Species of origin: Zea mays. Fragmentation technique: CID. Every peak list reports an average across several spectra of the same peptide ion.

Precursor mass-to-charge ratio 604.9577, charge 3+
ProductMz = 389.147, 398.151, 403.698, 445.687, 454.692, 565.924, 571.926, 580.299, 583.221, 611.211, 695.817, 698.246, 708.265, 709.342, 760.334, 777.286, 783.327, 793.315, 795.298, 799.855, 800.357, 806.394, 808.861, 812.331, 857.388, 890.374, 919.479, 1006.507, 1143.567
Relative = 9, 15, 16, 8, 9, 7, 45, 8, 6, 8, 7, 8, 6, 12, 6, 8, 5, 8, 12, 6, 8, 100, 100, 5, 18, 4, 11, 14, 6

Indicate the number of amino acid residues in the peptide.
Residue count: 15.

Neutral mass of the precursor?
1811.851 Da; that is (m/z − 1.00728) times 3.

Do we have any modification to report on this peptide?
Yes. Reportable: carbamidomethylation on C6.

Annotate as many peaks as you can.
580.299 (y(4)); 709.342 (y(5)); 806.394 (y(6)); 403.698 (y(6) 2+); 919.479 (y(7)); 1006.507 (y(8)); 1143.567 (y(9)); 695.817 (y(11) 2+); 760.334 (y(12) 2+); 808.861 (y(13) 2+); 857.388 (y(14) 2+); 571.926 (y(14) 3+); 799.855 (y(13)-H2O 2+); 800.357 (y(13)-NH3 2+); 611.211 (internal PESC(cam)H); 698.246 (internal PESC(cam)HS); 708.265 (internal PPESC(cam)H)

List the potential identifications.
VPPESC(cam)HSIPEELYR
Estimated probability: 99%
Also possible: -